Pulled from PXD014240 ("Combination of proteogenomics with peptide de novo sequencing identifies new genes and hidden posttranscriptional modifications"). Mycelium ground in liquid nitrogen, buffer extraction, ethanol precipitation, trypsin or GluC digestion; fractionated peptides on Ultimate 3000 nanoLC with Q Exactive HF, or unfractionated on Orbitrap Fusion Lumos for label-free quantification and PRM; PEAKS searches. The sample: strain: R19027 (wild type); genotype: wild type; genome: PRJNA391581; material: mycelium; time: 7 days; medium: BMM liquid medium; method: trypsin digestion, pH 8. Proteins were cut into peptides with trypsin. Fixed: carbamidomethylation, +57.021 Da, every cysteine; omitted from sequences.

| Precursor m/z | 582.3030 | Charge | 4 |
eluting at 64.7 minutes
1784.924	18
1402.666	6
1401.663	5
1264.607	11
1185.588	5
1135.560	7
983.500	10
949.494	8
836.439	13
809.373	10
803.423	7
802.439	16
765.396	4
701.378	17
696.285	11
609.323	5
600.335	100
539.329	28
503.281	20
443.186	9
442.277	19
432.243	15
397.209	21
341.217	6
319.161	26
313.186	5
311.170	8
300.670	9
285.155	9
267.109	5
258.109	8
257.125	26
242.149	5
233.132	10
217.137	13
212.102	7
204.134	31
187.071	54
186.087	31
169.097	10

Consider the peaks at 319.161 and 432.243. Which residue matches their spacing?
The gap is 113.082, which matches leucine or isoleucine (L/I), residue mass 113.084.

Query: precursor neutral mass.
2325.183 Da, where the mass equals 4 times (m/z − 1.00728).

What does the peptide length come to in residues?
Residue count: 22.

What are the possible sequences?
DAANAVAAIKHEWFTTPAIDGK (confidence 99%)

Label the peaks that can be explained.
204.134: y2, 319.161: y3, 432.243: y4, 503.281: y5, 600.335: y6, 300.670: y6^2, 701.378: y7, 802.439: y8, 949.494: y9, 1135.560: y10, 1264.607: y11, 1401.663: y12, 765.396: y13^2, 1784.924: y16, 187.071: b2, 258.109: b3, 443.186: b5, 169.097: internal PA, 186.087: internal AN, 242.149: internal AVA, 257.125: internal AAN, 267.109: internal HE, 285.155: internal NAV, 313.186: internal AVAA, 397.209: internal PAID, 1402.666: y12+i

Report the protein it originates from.
Leukotriene A-4 hydrolase homolog (SMACR_09169, A0A8S9A0X3), residues 854 to 875.